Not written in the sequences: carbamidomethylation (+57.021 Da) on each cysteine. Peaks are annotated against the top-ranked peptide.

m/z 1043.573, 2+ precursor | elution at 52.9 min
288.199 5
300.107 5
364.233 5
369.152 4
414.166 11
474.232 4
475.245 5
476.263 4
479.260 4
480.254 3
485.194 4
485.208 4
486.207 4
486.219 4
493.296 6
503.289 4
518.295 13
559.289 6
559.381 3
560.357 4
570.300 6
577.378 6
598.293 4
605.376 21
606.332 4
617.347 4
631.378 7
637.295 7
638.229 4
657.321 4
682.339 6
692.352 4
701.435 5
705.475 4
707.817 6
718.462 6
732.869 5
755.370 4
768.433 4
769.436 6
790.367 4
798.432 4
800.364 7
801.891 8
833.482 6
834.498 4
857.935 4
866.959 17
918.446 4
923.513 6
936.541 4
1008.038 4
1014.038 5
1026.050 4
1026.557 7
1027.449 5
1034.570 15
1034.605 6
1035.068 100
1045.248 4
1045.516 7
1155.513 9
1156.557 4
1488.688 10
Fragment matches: 288.199 y2, 364.233 int LIH, 479.260 int HLID, 480.254 int QHLT, 518.295 y4, 577.378 a5, 605.376 b5, 631.378 y5, 701.435 b6-NH3, 718.462 b6, 732.869 y12-NH3++, 768.433 y6, 833.482 b7, 857.935 y14-NH3++, 1034.570 prec-H2O++, 1035.068 prec-NH3++
Peptide candidates:
* QLIHLIDTQQQHLTELR (prob. 90%)
Measured neutral mass: 2085.131 Da

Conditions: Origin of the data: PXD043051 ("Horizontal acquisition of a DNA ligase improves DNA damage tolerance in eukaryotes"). Sample: Adineta vaga. The sample: material: whole animal soluble protein extract. The digestion used trypsin. Analysis was carried out on timsTOF Pro.